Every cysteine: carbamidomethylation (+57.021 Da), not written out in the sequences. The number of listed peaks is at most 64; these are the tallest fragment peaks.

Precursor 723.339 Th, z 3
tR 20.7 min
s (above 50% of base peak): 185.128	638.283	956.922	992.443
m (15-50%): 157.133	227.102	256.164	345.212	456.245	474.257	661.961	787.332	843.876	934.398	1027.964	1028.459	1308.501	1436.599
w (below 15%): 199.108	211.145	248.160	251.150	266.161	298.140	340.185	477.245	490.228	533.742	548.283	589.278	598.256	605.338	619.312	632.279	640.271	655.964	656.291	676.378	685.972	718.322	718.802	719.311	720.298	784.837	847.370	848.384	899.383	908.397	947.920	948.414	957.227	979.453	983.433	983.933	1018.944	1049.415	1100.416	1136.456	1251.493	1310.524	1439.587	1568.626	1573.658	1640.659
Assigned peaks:
m/z 248.160: y2 +TK
m/z 345.212: y3 +P
m/z 474.257: y4 +E
m/z 589.278: y5 +D
m/z 718.322: y6 +E
m/z 847.370: y7 +E
m/z 934.398: y8 +S
m/z 1049.415: y9 +D
m/z 1136.456: y10 +S
m/z 1251.493: y11 +D
m/z 1308.501: y12 +G
m/z 1436.599: y13 +K
m/z 718.802: y13(2+)
m/z 1573.658: y14 +H
m/z 787.332: y14(2+)
m/z 843.876: y15(2+) +L
m/z 908.397: y16(2+) +E
m/z 956.922: y17(2+) +P
m/z 638.283: y17(3+)
m/z 992.443: y18(2+) +A
m/z 661.961: y18(3+)
m/z 1027.964: y19(2+) +A
m/z 185.128: b2 +IA
m/z 256.164: b3 +A
m/z 456.245: y4-H2O
m/z 899.383: y16-H2O(2+)
m/z 947.920: y17-H2O(2+)
m/z 948.414: y17-NH3(2+)
m/z 983.433: y18-H2O(2+)
m/z 983.933: y18-NH3(2+)
m/z 1018.944: y19-H2O(2+)
m/z 157.133: a2
m/z 199.108: int. PT
m/z 227.102: int. PE
m/z 251.150: int. LH
m/z 266.161: int. HK
m/z 298.140: int. APE
m/z 340.185: int. PEL
m/z 477.245: int. PELH
m/z 605.338: int. PELHK
m/z 1028.459: y19(2+) 13C
Interpretation: IAAPELHKGDSDSEEDEPTK
Match confidence: 99%
Elemental formula: C90H142N24O38
Bond coverage: 18 of 19
Source protein: Proline-rich protein PRCC (PRCC, Q92733)
Residues: 147-166

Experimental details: Origin (species): Homo sapiens. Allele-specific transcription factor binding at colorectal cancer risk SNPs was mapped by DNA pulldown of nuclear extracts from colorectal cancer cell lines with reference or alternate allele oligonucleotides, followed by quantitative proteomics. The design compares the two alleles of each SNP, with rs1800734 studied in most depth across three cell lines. Sample conditions: strain: LoVo. Proteins were proteolysed with trypsin. Precursors were fragmented using HCD.